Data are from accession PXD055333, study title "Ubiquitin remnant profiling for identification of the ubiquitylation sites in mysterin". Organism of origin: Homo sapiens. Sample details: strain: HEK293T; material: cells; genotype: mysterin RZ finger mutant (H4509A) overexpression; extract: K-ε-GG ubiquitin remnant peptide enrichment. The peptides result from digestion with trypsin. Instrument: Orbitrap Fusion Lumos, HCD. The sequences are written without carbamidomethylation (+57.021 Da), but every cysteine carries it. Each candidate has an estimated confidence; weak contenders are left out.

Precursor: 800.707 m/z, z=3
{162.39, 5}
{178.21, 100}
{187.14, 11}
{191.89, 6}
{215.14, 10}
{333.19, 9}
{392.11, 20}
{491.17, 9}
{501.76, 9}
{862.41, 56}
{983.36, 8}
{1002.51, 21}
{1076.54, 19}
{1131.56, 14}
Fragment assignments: 333.19 y2 +WK | 862.41 y7 | 1076.54 y9 +TL | 392.11 b3 +CCA | 491.17 b4 +V | 983.36 b8 | 187.14 int. TL-CO | 215.14 int. TL
Possible identities: {"CCAVYEEAVK[GG]TLPTEAMWK": 0.90}
Elemental formula: C104H162N26O33S3; Monoisotopic mass: 2399.0960 Da; Intensity explained: 48%; Bonds covered: 6 of 18; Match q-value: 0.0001; Protein's organism: Homo sapiens; Order not fixed by the main ion series: C1-A3, Y5-A8, V9-K10, T11-L12, P13-M17, W18-K19